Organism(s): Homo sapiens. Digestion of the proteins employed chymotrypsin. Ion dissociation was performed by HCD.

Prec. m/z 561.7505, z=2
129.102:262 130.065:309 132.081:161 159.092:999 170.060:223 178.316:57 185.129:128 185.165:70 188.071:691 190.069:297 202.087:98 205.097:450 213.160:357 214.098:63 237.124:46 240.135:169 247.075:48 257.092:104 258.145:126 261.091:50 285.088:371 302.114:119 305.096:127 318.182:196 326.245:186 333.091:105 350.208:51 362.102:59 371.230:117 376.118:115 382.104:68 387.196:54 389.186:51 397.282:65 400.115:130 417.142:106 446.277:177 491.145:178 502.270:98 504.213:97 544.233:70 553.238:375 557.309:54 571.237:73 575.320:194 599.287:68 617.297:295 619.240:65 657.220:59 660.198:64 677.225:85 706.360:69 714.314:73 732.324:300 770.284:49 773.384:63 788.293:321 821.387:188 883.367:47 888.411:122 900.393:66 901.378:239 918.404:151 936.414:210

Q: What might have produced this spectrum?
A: WDDMEKIW
Confidence: secure, 99%
Next best: n/a

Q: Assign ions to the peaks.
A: [(159.092, "immonium W"), (205.097, "y1"), (302.114, "b2"), (318.182, "y2"), (362.102, "int(DDM)"), (371.230, "int(EKI)"), (376.118, "int(DME)"), (389.186, "int(MEK)"), (417.142, "b3"), (446.277, "y3"), (491.145, "int(DDME)"), (502.270, "int(MEKI)"), (504.213, "int(DMEK)"), (553.238, "parent-NH3++"), (557.309, "y4-H2O"), (575.320, "y4"), (677.225, "b5"), (706.360, "y5"), (788.293, "b6-NH3"), (821.387, "y6"), (900.393, "b7-H2O"), (901.378, "b7-NH3"), (918.404, "b7"), (936.414, "y7")]

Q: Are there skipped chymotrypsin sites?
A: Number missed: 1, directly after W1.

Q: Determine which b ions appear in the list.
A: b2, b3, b5 and b7.